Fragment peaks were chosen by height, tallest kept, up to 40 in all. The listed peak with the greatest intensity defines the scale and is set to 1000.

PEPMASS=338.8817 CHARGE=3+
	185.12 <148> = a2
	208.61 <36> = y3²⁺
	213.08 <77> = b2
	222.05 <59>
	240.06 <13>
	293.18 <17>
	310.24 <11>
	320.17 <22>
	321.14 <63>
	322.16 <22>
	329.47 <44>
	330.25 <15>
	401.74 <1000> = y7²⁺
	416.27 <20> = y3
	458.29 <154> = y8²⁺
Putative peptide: VIGITDLRK (prob. 90%)
Monoisotopic mass: 1013.6233 Da | Precursor mass error: -0.1 ppm | Backbone bonds with an ion: 3 of 8 | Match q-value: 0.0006 | From protein: Uncharacterized protein (NWMN_0530, A0A0H3KEM8) | Taxon: Staphylococcus aureus | Precursor neutral mass: 1013.623 Da

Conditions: The sample derives from Staphylococcus aureus subsp. aureus str. Newman. Recorded for this sample: strain: Newman; material: cells; medium: chemically defined medium without methionine; treatment: methionine addition after methionine deprivation; dose: 10 mM methionine. Proteins were proteolysed with trypsin. Fragments were measured at unit resolution, so match them within 0.5 m/z.